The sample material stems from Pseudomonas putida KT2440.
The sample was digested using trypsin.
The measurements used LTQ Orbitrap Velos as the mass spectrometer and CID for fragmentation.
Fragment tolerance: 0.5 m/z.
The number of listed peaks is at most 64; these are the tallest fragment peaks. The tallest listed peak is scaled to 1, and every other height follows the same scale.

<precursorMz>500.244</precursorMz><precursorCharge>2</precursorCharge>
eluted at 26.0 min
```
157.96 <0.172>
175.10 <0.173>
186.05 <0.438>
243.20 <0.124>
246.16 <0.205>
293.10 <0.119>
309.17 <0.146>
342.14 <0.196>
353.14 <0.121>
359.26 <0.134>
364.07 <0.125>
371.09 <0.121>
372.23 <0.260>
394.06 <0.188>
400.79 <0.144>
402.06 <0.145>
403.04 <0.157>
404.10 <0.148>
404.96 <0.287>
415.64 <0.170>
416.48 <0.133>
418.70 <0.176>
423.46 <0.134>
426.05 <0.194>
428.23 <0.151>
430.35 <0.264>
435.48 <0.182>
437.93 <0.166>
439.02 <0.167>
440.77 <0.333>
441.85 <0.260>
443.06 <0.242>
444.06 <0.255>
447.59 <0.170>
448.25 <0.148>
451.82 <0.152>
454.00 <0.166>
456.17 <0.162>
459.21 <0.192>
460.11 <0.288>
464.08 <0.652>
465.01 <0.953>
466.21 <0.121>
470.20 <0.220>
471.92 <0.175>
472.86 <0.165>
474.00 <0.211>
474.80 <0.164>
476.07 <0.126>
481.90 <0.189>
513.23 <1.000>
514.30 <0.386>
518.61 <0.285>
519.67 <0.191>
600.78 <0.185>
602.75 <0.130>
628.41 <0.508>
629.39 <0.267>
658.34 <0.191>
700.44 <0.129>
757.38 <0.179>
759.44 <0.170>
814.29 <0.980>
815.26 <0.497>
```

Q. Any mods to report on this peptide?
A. Yes, modified as follows: cyclisation to pyroglutamate on the N-terminus.

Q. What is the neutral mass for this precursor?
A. Multiplying (m/z − 1.00728) by 2 gives a neutral mass of 998.473 Da.

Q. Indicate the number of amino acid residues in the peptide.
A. Peptide length = 11 residues.

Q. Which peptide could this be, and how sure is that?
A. {"[-17.0265]-QGDSAGAALAR": 0.99}

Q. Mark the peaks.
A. 175.10 = y1 | 246.16 = y2 | 353.14 = b4-18 | 359.26 = y3 | 371.09 = b4 | 430.35 = y4

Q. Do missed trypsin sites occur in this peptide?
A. Missed cleavages: none.

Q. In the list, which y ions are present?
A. y1, y2, y3 and y4.

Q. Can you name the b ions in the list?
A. b4.

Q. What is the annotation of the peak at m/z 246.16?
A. What appears at m/z 246.16 is y2, namely the last 2 residues (AR), charge 1+.